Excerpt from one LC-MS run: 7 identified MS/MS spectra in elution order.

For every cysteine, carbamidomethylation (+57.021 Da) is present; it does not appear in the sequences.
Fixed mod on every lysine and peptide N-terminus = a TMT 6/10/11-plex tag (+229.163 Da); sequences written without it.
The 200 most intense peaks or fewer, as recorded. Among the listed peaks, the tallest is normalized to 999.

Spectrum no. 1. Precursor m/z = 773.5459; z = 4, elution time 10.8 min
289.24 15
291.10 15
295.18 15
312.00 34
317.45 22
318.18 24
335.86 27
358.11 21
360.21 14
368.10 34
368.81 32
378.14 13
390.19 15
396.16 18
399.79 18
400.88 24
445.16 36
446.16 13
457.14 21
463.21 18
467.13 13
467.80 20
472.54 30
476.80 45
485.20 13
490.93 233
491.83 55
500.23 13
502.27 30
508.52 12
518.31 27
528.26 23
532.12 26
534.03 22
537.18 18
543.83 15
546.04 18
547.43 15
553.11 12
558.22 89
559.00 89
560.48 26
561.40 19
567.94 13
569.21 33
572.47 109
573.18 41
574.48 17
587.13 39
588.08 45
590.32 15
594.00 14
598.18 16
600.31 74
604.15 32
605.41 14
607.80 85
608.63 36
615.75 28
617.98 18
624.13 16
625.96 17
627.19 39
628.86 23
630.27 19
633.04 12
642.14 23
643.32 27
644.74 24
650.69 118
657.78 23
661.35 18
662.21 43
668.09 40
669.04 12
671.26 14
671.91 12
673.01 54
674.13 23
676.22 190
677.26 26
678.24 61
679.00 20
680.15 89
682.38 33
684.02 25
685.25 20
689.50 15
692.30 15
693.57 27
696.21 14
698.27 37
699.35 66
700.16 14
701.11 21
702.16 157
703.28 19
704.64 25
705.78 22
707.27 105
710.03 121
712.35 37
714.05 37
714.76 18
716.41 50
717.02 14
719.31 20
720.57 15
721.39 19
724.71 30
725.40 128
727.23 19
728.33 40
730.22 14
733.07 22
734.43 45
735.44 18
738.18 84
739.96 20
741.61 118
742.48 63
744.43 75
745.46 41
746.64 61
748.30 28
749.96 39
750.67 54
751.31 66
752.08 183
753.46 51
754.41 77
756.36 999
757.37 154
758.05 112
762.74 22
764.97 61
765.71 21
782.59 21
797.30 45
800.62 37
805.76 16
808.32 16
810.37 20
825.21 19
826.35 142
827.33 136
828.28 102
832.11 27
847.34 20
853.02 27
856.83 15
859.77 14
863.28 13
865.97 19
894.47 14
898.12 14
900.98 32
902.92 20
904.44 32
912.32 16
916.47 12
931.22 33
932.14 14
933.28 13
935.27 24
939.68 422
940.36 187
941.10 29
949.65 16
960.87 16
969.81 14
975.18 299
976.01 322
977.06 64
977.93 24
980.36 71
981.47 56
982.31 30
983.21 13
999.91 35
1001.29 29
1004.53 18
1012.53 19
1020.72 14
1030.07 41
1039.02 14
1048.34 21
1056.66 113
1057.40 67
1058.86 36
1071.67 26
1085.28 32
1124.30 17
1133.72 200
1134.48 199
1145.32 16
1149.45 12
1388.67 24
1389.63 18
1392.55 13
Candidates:
- CECM[Oxidation]PGYAGDNCSENQDDCRDHR (99%)
Mass error: -1.2 ppm; Cleavages seen: 4 of 22; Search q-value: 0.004
Identified fragments: 939.68 is y15++; 975.18 is y16++; 650.69 is y16+++; 1056.66 is y17++; 1133.72 is y19++; 756.36 is y19+++; 826.35 is b4; 980.36 is b6; 490.93 is b6++; 572.47 is b7++; 725.40 is y5-H2O; 707.27 is y11-H2O++; 607.80 is y14+++ or b8++; 981.47 is b6 isotope

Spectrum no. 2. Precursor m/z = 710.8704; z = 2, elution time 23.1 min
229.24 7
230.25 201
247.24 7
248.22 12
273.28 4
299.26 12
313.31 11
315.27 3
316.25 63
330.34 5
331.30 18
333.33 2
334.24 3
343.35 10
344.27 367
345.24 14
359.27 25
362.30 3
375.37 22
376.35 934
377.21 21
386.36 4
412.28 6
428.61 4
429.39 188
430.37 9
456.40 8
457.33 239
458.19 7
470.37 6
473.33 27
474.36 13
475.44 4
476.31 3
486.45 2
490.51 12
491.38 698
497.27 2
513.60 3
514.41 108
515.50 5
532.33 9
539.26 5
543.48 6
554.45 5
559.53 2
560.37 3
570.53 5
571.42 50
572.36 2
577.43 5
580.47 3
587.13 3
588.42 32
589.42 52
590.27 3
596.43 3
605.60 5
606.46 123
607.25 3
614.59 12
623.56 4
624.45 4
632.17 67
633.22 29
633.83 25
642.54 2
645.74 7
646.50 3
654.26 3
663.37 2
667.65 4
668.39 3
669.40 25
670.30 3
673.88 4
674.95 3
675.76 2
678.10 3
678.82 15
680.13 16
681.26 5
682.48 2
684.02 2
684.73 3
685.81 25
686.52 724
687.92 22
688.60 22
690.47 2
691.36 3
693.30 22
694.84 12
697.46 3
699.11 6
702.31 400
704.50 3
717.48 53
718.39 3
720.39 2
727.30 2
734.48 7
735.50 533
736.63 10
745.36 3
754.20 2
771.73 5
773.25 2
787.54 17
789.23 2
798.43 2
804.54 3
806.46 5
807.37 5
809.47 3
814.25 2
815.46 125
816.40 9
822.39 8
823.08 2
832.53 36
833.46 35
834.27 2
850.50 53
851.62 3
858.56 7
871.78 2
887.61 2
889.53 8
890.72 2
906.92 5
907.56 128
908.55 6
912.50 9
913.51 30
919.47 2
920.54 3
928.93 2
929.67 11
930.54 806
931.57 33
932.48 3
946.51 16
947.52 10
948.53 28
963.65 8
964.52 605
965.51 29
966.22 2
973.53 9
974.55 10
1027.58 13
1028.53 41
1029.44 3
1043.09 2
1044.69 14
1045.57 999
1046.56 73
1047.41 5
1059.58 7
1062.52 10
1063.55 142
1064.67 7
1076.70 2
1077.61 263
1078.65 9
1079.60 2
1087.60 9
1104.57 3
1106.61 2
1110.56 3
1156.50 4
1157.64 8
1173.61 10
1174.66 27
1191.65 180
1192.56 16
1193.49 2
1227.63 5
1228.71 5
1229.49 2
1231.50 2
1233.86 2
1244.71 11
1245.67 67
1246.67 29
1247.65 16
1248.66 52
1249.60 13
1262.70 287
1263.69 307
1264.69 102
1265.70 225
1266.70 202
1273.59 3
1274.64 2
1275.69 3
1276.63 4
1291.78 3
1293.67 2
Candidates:
- NIGGDEDDK (99%)
Mass error: +1.1 ppm; Cleavages seen: 8 of 8; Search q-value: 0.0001
Identified fragments: 376.35 is y1; 491.38 is y2; 606.46 is y3; 735.50 is y4; 850.50 is y5; 907.56 is y6; 964.52 is y7; 1077.61 is y8; 344.27 is b1; 457.33 is b2; 514.41 is b3; 571.42 is b4; 686.52 is b5; 815.46 is b6; 930.54 is b7; 1045.57 is b8; 473.33 is y2-H2O; 588.42 is y3-H2O; 589.42 is y3-NH3; 717.48 is y4-H2O; 832.53 is y5-H2O; 669.40 is b5-NH3; 913.51 is b7-NH3; 1028.53 is b8-NH3; 316.25 is a1; 429.39 is a2; 702.31 is prec-H2O++; 377.21 is y1 isotope; 458.19 is b2 isotope; 515.50 is b3 isotope; 572.36 is b4 isotope; 590.27 is y3-NH3 isotope; 670.30 is b5-NH3 isotope; 718.39 is y4-H2O isotope; 736.63 is y4 isotope; 816.40 is b6 isotope; 851.62 is y5 isotope; 908.55 is y6 isotope; 931.57 is b7 isotope; 965.51 is y7 isotope; 1029.44 is b8-NH3 isotope; 1046.56 is b8 isotope; 1078.65 is y8 isotope

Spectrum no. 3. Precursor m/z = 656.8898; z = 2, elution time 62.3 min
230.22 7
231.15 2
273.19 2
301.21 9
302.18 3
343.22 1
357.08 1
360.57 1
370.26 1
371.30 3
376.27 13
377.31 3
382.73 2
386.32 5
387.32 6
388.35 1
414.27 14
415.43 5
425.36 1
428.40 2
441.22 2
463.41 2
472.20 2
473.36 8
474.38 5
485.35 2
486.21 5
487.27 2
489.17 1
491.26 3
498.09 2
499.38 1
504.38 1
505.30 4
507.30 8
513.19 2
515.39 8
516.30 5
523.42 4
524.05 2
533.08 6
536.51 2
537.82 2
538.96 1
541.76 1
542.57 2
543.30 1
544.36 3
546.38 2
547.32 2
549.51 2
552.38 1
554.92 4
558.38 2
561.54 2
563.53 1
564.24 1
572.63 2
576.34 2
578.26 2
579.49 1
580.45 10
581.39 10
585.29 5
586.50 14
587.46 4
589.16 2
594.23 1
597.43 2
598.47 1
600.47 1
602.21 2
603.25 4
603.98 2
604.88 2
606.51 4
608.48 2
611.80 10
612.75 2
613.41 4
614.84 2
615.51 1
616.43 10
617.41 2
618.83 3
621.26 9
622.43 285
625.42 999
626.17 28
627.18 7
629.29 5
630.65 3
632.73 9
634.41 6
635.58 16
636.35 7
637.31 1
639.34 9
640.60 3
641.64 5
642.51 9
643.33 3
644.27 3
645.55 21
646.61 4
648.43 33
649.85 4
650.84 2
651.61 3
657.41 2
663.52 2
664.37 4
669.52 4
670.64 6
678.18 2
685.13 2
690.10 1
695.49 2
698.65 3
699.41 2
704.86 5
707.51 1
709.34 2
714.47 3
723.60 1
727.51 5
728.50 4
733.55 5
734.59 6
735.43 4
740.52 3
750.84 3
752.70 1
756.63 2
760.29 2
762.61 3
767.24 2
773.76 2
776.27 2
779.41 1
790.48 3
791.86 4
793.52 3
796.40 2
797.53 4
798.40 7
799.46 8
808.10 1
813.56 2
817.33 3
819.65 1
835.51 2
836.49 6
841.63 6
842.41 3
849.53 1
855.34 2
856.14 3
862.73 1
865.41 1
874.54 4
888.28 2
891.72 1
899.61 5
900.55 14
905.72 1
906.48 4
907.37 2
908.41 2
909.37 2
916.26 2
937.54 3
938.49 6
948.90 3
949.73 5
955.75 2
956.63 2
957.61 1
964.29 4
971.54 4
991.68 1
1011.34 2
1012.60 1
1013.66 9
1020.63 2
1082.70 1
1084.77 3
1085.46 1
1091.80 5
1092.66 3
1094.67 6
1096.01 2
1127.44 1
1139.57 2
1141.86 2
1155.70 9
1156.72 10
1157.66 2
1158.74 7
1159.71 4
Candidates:
- AITAM[Oxidation]GFK (90%)
Mass error: +1.8 ppm; Cleavages seen: 0 of 7; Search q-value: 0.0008
Identified fragments: -

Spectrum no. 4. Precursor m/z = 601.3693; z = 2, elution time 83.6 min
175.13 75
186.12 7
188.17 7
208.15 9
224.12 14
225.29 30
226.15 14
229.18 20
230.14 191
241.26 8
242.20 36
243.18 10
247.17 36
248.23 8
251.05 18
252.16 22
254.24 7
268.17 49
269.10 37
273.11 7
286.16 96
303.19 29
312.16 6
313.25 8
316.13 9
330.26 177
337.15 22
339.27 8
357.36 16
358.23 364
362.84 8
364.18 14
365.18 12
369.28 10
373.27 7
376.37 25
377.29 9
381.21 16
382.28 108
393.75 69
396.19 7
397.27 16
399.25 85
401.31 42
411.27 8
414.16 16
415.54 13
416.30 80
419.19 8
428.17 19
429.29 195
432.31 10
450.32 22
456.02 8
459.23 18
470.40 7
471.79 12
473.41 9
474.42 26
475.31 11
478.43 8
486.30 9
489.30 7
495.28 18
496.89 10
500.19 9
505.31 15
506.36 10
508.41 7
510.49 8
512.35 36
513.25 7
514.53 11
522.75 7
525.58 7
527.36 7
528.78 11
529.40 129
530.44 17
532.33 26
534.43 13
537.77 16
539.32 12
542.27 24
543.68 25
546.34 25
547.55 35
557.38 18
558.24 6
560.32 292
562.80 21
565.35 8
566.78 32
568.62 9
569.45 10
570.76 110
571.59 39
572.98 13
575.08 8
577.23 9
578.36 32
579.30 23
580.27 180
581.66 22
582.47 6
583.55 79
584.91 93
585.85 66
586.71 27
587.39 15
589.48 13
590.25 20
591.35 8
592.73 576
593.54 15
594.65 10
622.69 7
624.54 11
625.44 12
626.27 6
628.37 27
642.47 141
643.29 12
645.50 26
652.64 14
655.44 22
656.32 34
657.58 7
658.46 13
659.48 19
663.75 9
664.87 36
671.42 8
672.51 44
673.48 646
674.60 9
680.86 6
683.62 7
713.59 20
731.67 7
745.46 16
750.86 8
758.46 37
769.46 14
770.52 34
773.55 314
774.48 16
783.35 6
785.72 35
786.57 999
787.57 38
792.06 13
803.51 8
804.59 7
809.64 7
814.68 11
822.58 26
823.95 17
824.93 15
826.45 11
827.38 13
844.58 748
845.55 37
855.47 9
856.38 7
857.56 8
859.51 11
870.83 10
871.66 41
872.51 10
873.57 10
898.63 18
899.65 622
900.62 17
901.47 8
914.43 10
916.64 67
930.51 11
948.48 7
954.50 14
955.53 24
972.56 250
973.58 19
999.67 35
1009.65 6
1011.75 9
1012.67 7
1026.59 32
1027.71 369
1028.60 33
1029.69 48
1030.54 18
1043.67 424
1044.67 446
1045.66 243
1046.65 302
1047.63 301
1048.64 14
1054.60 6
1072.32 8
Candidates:
- QAMLLLQR (99%)
Mass error: +2.1 ppm; Cleavages seen: 7 of 7; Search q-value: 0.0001
Identified fragments: 175.13 is y1; 303.19 is y2; 416.30 is y3; 529.40 is y4; 642.47 is y5; 773.55 is y6; 844.58 is y7; 358.23 is b1; 429.29 is b2; 560.32 is b3; 673.48 is b4; 786.57 is b5; 899.65 is b6; 1027.71 is b7; 286.16 is y2-NH3; 399.25 is y3-NH3; 512.35 is y4-NH3; 542.27 is b3-H2O; 655.44 is b4-H2O; 330.26 is a1; 401.31 is a2; 532.33 is a3; 645.50 is a4; 871.66 is a6; 999.67 is a7; 592.73 is prec-H2O++; 513.25 is y4-NH3 isotope; 530.44 is y4 isotope; 643.29 is y5 isotope; 674.60 is b4 isotope; 774.48 is y6 isotope; 787.57 is b5 isotope; 845.55 is y7 isotope; 900.62 is b6 isotope; 1028.60 is b7 isotope

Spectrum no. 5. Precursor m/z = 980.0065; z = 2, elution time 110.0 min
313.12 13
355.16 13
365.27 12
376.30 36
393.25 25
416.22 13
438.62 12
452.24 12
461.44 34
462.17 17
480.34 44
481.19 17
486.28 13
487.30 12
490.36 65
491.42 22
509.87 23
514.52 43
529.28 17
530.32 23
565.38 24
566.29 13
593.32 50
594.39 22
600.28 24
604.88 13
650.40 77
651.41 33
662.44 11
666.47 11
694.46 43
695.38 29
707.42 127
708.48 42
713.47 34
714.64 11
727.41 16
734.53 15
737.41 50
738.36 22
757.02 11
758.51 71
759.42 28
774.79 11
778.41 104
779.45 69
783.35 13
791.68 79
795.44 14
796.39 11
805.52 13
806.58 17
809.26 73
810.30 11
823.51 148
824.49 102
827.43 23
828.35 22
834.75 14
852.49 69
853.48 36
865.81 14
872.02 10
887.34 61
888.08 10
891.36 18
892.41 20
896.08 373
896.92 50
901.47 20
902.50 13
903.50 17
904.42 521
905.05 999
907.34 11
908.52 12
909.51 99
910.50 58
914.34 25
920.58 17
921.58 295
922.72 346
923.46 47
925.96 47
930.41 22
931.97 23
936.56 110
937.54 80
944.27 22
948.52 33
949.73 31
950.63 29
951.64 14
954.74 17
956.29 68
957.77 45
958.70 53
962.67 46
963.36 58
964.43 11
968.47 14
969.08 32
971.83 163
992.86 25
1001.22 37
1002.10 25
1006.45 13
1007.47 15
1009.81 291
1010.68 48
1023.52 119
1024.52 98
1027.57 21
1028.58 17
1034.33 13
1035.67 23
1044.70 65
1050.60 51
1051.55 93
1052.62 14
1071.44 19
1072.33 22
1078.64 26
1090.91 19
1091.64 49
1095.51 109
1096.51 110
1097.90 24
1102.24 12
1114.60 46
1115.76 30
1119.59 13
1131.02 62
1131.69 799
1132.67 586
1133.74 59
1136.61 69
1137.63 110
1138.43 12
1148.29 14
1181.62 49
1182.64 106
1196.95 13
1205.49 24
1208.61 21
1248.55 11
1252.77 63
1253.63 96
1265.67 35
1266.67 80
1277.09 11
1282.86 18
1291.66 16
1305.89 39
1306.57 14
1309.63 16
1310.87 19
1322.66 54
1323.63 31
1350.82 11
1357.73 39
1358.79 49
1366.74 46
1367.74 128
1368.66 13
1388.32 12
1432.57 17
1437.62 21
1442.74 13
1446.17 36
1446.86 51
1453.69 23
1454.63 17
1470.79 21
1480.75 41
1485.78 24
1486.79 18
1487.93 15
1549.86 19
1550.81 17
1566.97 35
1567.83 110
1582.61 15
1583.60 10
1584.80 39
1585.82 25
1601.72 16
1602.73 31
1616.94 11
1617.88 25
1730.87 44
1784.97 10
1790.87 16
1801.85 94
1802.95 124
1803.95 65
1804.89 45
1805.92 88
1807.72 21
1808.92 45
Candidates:
- YSLTELNMAGCNK (90%)
Mass error: -1.2 ppm; Cleavages seen: 12 of 12; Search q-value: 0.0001
Identified fragments: 376.30 is y1; 490.36 is y2; 650.40 is y3; 707.42 is y4; 778.41 is y5; 909.51 is y6; 1023.52 is y7; 1136.61 is y8; 1265.67 is y9; 1366.74 is y10; 393.25 is b1; 480.34 is b2; 593.32 is b3; 694.46 is b4; 823.51 is b5; 936.56 is b6; 1050.60 is b7; 1181.62 is b8; 1252.77 is b9; 565.38 is a3; 971.83 is prec-NH3++; 481.19 is b2 isotope; 491.42 is y2 isotope; 594.39 is b3 isotope; 651.41 is y3 isotope; 708.48 is y4 isotope; 910.50 is y6 isotope; 937.54 is b6 isotope; 1024.52 is y7 isotope

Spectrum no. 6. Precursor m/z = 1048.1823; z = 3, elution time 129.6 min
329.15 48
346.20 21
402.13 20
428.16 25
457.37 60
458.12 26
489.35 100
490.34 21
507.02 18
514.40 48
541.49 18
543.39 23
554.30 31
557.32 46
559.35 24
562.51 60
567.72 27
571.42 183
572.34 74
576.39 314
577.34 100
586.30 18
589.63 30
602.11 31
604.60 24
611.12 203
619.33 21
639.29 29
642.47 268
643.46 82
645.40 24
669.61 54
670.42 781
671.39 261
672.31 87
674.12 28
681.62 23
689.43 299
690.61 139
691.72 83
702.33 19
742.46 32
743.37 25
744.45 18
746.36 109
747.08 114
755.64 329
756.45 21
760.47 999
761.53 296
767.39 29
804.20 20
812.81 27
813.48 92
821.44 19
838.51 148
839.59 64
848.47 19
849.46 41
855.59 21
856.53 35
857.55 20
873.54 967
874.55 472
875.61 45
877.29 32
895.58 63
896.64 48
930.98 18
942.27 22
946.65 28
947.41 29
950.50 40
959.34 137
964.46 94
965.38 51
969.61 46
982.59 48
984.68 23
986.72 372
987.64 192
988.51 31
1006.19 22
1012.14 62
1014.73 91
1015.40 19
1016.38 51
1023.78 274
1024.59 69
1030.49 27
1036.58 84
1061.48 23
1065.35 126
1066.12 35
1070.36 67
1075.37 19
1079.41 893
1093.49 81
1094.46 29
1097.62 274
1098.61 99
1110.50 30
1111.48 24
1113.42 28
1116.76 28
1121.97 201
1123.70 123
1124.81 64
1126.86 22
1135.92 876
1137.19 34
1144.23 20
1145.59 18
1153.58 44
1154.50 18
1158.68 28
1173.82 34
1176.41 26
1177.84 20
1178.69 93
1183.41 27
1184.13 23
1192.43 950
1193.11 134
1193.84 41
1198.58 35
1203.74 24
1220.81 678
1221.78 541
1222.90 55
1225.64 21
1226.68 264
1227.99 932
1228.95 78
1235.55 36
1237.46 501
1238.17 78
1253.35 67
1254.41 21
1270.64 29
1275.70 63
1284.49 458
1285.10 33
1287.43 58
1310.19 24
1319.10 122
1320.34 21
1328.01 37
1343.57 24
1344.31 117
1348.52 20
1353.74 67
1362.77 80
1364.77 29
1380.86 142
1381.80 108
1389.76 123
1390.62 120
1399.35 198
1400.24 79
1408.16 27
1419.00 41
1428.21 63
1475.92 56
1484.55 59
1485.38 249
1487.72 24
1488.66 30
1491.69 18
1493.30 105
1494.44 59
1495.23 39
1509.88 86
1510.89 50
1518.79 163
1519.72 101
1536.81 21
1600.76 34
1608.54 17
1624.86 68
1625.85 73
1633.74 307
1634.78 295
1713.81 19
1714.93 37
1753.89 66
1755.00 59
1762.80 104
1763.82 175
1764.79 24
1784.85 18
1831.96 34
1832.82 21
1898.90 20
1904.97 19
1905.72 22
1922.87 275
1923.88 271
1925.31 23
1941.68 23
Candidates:
- VQGGVPAGSDEYEDECPHLIALSSLNR (99%)
Mass error: +0.3 ppm; Cleavages seen: 21 of 26; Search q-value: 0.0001
Identified fragments: 489.35 is y4; 576.39 is y5; 689.43 is y6; 760.47 is y7; 873.54 is y8; 986.72 is y9; 1123.70 is y10; 1220.81 is y11; 611.12 is y11++; 1380.86 is y12; 1509.88 is y13; 755.64 is y13++; 1624.86 is y14; 1753.89 is y15; 959.34 is y16++; 1023.78 is y17++; 1237.46 is y22++; 457.37 is b2; 514.40 is b3; 571.42 is b4; 670.42 is b5; 838.51 is b7; 895.58 is b8; 982.59 is b9; 1097.62 is b10; 1226.68 is b11; 1389.76 is b12; 1518.79 is b13; 1633.74 is b14; 1762.80 is b15; 1922.87 is b16; 1079.41 is b18++; 1135.92 is b19++; 1192.43 is b20++; 1227.99 is b21++; 1284.49 is b22++; 559.35 is y5-NH3; 742.46 is y7-H2O; 855.59 is y8-H2O; 856.53 is y8-NH3; 969.61 is y9-NH3; 1203.74 is y11-NH3; 1014.73 is y17-H2O++; 642.47 is a5; 490.34 is y4 isotope; 572.34 is b4 isotope; 577.34 is y5 isotope; 690.61 is y6 isotope; 761.53 is y7 isotope; 839.59 is b7 isotope; 857.55 is y8-NH3 isotope; 874.55 is y8 isotope; 987.64 is y9 isotope; 1098.61 is b10 isotope; 1124.81 is y10 isotope; 1221.78 is y11 isotope; 1381.80 is y12 isotope; 1390.62 is b12 isotope; 1510.89 is y13 isotope; 1519.72 is b13 isotope; 1625.85 is y14 isotope; 1634.78 is b14 isotope; 1755.00 is y15 isotope; 1923.88 is b16 isotope

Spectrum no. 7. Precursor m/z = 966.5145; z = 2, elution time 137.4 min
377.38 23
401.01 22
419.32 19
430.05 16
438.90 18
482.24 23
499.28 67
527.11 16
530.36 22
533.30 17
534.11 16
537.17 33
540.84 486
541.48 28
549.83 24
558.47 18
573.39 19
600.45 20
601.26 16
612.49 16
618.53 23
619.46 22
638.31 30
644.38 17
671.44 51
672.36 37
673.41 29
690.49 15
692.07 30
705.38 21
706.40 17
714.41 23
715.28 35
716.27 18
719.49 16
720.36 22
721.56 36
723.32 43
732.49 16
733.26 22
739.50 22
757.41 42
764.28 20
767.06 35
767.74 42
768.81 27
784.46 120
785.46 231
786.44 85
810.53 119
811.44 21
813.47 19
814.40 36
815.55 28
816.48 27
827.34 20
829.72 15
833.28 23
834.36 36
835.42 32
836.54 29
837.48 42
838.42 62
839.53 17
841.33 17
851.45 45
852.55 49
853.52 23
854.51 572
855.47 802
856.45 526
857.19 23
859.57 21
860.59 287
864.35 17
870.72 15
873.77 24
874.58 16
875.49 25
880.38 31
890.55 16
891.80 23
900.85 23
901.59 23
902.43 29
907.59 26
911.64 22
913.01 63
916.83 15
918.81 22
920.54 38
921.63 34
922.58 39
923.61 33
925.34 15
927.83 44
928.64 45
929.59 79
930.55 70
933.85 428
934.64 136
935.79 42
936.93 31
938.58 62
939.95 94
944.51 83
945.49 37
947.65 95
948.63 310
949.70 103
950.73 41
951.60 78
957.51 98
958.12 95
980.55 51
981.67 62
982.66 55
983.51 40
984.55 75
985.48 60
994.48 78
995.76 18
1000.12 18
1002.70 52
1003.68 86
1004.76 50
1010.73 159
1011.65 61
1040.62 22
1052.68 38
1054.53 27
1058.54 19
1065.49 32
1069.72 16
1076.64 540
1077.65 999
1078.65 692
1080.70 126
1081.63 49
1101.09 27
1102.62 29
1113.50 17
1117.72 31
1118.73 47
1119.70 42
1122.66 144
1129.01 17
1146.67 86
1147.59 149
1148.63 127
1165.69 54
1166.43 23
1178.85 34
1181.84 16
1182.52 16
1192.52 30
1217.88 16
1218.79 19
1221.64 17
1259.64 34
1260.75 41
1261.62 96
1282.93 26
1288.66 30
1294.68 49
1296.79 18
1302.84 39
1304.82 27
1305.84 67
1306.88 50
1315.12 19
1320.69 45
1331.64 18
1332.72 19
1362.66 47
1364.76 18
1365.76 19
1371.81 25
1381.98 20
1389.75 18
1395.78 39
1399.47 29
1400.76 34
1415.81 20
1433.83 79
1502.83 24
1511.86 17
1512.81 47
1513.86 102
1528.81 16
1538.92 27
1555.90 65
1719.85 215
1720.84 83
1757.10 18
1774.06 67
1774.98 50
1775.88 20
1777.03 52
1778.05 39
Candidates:
- FCTELNQPTLPNIR (90%)
Mass error: +0.3 ppm; Cleavages seen: 9 of 13; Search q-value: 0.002
Identified fragments: 499.28 is y4; 810.53 is y7; 938.58 is y8; 1052.68 is y9; 1165.69 is y10; 1294.68 is y11; 1395.78 is y12; 1555.90 is y13; 377.38 is b1; 537.17 is b2; 638.31 is b3; 880.38 is b5; 994.48 is b6; 1122.66 is b7; 1320.69 is b9; 1433.83 is b10; 482.24 is y4-NH3; 920.54 is y8-H2O; 1147.59 is y10-H2O; 1512.81 is b11-H2O; 1513.86 is b11-NH3; 852.55 is a5; 957.51 is prec-H2O++; 811.44 is y7 isotope; 1148.63 is y10-H2O isotope

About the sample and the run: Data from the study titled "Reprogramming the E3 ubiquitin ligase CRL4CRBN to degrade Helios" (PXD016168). In terms of species, the sample is from Homo sapiens. Sample conditions: run type: fraction series; strain: Jurkat; material: cells; health: T-cell acute lymphoblastic leukemia cell line; time: 4 hours; tmt channels: vehicle (DMSO) x3, ALV1 1 µM, ALV2 1 µM; fraction: 11. Peptides were generated by digestion with trypsin. Mass spectrometer Orbitrap Fusion Lumos, fragmentation CID. Fragment tolerance: 0.5 m/z.